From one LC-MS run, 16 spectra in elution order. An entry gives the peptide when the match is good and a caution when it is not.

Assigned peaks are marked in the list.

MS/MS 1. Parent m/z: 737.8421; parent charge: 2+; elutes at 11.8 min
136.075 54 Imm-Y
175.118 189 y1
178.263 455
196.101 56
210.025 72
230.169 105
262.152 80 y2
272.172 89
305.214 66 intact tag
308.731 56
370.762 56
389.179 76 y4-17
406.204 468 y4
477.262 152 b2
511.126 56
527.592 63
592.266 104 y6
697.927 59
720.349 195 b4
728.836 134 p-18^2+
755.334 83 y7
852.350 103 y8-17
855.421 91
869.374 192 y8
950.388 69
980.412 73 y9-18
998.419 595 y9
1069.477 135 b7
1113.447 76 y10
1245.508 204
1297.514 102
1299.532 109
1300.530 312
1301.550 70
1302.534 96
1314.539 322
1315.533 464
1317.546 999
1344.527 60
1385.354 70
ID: (tmtpro)-GDENYGEGSSR (99%)
Protein: Aconitate hydratase, mitochondrial (Aco2, Q99KI0)

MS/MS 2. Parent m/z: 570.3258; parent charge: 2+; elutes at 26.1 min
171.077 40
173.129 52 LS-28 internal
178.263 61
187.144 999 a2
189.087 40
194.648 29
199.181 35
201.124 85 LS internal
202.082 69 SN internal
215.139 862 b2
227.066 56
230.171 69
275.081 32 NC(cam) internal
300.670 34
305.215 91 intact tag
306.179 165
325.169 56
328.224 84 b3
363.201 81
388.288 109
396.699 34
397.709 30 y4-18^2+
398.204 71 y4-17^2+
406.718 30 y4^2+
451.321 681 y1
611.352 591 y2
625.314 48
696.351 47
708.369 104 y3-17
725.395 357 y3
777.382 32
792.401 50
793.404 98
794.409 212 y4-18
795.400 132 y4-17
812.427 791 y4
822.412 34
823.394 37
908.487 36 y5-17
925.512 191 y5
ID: TLLSNC(cam)K(tmtpro) (98%)
Protein: Leucine-rich PPR motif-containing protein, mitochondrial (Lrpprc, Q6PB66)

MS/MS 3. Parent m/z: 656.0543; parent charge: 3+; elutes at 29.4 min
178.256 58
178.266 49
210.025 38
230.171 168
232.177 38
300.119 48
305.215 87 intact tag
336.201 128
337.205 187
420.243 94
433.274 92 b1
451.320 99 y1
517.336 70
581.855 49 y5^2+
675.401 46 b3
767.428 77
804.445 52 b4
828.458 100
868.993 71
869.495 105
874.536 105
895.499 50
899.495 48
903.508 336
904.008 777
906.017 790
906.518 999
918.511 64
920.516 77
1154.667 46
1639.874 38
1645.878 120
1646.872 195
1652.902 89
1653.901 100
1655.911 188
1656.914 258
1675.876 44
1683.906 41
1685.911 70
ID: (tmtpro)-QLEEEGK(tmtpro)AK(tmtpro) and a sodium ion in place of a proton (+21.982 Da), position not fixed by the fragments (40%)

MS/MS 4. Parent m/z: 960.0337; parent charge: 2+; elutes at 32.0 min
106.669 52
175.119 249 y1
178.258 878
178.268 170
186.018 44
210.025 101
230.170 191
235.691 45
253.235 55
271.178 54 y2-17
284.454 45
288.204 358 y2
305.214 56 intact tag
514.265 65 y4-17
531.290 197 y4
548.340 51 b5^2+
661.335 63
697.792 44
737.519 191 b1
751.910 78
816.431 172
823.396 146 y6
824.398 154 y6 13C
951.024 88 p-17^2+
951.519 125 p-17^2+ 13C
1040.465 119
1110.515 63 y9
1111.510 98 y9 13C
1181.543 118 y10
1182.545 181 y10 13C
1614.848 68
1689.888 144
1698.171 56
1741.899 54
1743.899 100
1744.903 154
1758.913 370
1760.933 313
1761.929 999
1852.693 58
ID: (tmtpro)-K(tmtpro)AASEYENEIR isolated at M+1 (99%)
Protein: Sarcolemmal membrane-associated protein (Slmap, Q3URD3)

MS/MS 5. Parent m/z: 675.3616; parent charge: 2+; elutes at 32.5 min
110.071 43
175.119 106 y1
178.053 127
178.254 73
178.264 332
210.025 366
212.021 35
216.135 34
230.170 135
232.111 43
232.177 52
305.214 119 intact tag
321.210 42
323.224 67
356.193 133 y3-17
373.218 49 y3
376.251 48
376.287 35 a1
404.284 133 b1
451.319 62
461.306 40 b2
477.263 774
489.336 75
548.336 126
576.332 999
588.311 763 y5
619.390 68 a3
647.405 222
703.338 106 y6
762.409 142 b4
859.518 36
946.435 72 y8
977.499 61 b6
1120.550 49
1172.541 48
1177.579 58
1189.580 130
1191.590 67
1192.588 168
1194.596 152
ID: (tmtpro)-VGWN(deam)SQPTR (99%)
Protein: Isobutyryl-CoA dehydrogenase, mitochondrial (Acad8, Q9D7B6)

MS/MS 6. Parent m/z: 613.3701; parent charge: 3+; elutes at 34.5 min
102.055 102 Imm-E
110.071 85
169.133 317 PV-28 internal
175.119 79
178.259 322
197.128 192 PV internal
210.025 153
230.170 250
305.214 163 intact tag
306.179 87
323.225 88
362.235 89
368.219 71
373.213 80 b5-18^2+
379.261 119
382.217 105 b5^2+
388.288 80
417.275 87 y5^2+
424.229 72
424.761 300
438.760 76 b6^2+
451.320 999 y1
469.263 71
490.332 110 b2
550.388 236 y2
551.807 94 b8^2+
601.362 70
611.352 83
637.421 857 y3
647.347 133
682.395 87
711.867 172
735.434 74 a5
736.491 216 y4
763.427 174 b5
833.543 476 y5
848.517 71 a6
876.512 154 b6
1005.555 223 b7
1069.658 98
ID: GK(tmtpro)SGEIEPVSVK(tmtpro) (99%)

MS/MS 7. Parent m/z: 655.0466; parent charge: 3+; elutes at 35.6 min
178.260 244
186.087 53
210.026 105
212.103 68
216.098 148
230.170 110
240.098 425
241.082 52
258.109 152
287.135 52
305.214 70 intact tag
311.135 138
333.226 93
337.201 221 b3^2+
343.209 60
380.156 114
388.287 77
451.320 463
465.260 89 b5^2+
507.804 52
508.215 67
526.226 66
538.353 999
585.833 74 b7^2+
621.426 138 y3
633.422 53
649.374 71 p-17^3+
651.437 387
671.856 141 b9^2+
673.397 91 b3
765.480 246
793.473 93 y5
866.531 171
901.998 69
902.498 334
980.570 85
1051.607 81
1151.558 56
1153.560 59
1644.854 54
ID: (tmtpro)-RPDQQLQGDGK(tmtpro)L (55%)

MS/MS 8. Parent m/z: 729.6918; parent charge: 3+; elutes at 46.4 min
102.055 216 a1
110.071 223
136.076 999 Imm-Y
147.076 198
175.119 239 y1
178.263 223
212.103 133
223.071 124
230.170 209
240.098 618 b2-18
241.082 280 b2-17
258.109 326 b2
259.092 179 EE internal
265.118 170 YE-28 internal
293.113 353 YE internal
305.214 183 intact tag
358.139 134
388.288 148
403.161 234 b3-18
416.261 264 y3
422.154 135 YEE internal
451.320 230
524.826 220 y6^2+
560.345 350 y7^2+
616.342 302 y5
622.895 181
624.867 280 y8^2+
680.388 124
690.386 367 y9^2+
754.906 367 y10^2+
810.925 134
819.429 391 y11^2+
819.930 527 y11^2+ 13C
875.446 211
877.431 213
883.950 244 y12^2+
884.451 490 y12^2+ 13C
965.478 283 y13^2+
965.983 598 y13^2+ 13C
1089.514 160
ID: EQYEEEMEAK(tmtpro)AELQR (99%)
Protein: Myosin-6 (Myh6, Q02566)

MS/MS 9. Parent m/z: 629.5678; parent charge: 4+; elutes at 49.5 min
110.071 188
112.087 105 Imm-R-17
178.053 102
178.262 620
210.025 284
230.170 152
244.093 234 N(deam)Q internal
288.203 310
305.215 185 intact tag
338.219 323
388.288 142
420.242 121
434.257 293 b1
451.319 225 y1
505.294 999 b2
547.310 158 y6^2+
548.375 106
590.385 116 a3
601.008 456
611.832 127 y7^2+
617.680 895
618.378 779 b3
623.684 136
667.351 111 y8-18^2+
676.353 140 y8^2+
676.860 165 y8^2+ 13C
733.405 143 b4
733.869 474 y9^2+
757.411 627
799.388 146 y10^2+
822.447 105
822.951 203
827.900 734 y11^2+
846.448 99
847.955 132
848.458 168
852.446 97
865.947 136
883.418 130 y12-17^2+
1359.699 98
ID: (tmtpro)-EAIN(deam)QGMDEELERDEK(tmtpro) (98%)
Protein: Pyruvate dehydrogenase E1 component subunit beta, mitochondrial (Pdhb, Q9D051)

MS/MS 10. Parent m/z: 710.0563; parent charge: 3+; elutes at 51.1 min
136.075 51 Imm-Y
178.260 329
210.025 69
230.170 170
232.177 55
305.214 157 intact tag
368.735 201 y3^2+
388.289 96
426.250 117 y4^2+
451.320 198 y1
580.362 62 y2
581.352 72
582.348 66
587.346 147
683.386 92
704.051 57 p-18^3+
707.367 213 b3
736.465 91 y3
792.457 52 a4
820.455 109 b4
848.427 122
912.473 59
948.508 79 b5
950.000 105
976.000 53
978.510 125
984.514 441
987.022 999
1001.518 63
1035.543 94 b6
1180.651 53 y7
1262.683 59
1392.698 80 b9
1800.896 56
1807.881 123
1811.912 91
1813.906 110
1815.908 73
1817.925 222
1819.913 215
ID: (tmtpro)-Q(-nh3)QYLQSIEDREK(tmtpro) (35%); alternatively (tmtpro)-QQ(-nh3)YLQSIEDREK(tmtpro) (35%)
Same sequence; the site is what is uncertain.

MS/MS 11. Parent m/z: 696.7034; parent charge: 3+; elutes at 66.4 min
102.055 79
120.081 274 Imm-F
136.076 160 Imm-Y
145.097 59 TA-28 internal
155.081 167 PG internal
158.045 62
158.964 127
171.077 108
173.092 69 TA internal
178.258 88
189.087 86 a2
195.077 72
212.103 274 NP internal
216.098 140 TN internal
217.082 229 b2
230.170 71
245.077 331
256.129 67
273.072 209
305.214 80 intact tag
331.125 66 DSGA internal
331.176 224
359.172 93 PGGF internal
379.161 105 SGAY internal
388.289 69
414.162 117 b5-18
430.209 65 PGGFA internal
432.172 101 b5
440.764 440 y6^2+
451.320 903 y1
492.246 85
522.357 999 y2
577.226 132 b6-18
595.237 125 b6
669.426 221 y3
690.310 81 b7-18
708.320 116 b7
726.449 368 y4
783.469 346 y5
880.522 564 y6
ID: TDSGAYILTATNPGGFAK(tmtpro) (99%)
Protein: Titin (Ttn, A2ASS6)

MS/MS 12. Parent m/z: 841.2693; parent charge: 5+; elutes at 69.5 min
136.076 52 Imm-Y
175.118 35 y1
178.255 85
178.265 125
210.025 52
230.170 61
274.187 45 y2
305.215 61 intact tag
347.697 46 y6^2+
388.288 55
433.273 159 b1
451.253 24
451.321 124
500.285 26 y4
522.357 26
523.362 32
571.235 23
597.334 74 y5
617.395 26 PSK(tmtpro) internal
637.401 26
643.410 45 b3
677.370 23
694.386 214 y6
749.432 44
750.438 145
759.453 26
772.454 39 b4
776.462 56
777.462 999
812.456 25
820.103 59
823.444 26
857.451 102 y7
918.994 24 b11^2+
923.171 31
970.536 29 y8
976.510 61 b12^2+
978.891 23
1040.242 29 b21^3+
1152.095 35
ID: (tmtpro)-QPIEEEASSK(tmtpro)EDPTPSK(tmtpro)PVVGIIYPPPEVR isolated at M+1 (90%)

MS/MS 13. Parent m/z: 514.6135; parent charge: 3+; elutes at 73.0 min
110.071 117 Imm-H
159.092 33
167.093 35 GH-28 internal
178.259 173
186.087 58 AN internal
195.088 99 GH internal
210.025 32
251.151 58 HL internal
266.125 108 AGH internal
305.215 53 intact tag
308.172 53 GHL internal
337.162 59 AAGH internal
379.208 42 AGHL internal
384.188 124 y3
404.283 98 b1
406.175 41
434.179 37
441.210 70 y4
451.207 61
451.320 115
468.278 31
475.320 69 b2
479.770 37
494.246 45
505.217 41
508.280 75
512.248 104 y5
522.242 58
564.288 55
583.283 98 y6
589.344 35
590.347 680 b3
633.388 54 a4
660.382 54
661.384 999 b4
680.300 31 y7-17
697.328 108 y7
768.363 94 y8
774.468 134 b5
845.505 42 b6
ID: (tmtpro)-VADALANAAGHLD (99%)

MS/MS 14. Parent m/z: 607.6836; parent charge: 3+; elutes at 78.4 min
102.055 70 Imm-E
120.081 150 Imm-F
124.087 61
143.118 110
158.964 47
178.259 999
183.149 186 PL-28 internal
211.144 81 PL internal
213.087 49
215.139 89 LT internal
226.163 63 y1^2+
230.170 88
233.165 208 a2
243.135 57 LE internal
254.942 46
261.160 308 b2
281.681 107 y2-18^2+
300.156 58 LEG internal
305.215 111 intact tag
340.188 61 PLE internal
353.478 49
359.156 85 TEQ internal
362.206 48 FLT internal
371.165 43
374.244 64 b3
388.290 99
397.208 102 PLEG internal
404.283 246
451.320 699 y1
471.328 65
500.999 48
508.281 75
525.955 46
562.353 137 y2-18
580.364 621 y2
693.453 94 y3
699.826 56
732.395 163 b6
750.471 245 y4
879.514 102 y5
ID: IFLTEQPLEGLEK(tmtpro) (99%)
Protein: Dystrophin (Dmd, P11531)

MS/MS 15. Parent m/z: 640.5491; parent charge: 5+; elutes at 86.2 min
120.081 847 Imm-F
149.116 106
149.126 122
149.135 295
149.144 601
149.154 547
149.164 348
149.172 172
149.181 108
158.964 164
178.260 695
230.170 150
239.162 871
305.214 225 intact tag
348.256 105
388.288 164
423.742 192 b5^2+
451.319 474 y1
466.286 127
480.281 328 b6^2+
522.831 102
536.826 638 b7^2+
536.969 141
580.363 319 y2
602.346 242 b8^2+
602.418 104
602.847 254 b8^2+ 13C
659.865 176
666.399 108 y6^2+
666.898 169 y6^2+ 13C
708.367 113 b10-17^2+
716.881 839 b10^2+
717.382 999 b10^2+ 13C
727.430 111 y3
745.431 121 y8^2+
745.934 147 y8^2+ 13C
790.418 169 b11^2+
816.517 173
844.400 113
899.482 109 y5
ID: (tmtpro)-RGEAQLLMNDFESAK(tmtpro)GDFEK(tmtpro) isolated at M+1 (99%)
Protein: Peptidyl-prolyl cis-trans isomerase FKBP5 (Fkbp5, Q64378)

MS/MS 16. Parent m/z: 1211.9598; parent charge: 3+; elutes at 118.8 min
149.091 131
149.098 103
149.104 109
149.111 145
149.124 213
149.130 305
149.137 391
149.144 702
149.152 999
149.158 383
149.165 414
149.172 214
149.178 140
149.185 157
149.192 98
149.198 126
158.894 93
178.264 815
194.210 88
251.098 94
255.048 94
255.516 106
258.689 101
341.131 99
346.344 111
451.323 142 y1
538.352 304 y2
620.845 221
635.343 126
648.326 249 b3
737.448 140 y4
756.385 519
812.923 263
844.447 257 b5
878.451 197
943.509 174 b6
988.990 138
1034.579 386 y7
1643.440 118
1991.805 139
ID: (tmtpro)-DNNPVVM(ox)LENELMYGVAFELPAEAQSK(tmtpro) isolated at M+1 (65%); alternatively (tmtpro)-DNNPVVMLENELM(ox)YGVAFELPAEAQSK(tmtpro) isolated at M+1 (20%)
Same sequence; the site is what is uncertain.
Protein: Pyruvate dehydrogenase E1 component subunit beta, mitochondrial (Pdhb, Q9D051)

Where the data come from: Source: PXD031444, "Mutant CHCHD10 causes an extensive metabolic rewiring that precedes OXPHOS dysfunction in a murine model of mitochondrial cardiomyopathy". Material from Mus musculus was analysed. Conditions of this sample: material: heart. Peptides were generated by digestion with trypsin. MS instrument: Orbitrap Fusion Lumos | fragmentation: HCD.